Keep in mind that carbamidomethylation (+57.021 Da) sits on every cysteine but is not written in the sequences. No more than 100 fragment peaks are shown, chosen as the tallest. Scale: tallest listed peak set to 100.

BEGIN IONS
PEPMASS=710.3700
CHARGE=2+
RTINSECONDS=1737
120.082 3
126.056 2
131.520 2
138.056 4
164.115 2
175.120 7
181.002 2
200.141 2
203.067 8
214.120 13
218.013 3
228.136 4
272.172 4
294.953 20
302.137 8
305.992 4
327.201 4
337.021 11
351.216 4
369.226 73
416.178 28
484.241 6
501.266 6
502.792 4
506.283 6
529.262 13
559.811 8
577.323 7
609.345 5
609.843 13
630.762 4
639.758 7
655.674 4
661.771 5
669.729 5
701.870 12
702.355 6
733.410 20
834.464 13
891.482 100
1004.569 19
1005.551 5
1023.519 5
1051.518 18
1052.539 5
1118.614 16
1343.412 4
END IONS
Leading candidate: SDVNIGTGVAHPPR
Match probability: 90%
Could also be: none
Chemical formula: C60H98N20O20 | Calculated mass: 1418.7266 Da | Protein match: Endoplasmic reticulum mannosyl-oligosaccharide 1,2-alpha-mannosidase (MAN1B1, Q9UKM7) | Residues: 375-388 | Species: Homo sapiens | Residues the ladder does not order: S1-D2, G8-V9
Matched peaks: 891.482: y9; 369.226: y3; 416.178: b4; 733.410: y7; 1004.569: y10; 1051.518: b11; 1118.614: y11; 529.262: b5; 834.464: y8; 214.120: int(VN); 701.870: p-NH3++; 302.137: b3; 203.067: b2; 559.811: y11++; 175.120: y1; 577.323: y5; 506.283: y4; 501.266: a5; 609.345: y12++; 351.216: y3-H2O; 327.201: int(VNI); 228.136: int(NI); 502.792: y10++; 272.172: y2; 200.141: int(NI-CO)

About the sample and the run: Organism of origin: Homo sapiens. Fragmentation mode: HCD.